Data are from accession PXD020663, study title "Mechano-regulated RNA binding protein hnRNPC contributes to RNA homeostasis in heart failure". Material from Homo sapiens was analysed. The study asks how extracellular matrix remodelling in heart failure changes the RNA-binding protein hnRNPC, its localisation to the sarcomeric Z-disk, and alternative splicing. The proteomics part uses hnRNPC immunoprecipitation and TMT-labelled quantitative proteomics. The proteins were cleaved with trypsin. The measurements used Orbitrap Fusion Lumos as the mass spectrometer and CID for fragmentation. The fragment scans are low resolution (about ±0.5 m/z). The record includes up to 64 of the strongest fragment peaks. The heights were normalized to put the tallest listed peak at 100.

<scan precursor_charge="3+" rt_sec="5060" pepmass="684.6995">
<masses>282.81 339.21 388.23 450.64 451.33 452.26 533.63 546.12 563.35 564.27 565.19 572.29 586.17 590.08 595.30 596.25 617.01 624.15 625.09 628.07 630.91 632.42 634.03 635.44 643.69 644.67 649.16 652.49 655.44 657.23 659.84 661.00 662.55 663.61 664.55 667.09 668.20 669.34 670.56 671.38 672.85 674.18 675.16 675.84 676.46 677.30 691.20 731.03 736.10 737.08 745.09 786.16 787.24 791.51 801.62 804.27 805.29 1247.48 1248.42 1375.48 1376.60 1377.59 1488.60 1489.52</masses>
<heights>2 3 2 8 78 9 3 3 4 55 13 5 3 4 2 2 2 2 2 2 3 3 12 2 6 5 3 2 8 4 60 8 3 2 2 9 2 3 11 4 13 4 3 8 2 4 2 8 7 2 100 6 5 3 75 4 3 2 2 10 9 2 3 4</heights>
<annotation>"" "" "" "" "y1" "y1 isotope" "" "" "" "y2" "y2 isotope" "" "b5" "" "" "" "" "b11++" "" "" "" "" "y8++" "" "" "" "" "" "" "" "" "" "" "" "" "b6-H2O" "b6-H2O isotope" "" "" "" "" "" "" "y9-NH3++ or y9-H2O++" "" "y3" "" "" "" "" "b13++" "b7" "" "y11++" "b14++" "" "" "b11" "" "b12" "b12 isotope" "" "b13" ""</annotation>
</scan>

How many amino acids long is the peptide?
Peptide length = 15 residues.

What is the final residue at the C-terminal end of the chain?
It is lysine (K).

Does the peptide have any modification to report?
Affirmative: a TMTpro tag on K15.

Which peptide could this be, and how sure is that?
LELDDVTSNMEQIIK[TMTpro]
Reliability: almost certain

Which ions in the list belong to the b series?
b5, b7, b11, b12, b13 and b14.

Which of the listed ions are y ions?
y1, y2, y3, y8 and y11.

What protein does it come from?
Myosin-6 (MYH6, P13533), residues 1228 to 1242; number of other genes with the same peptide: 1.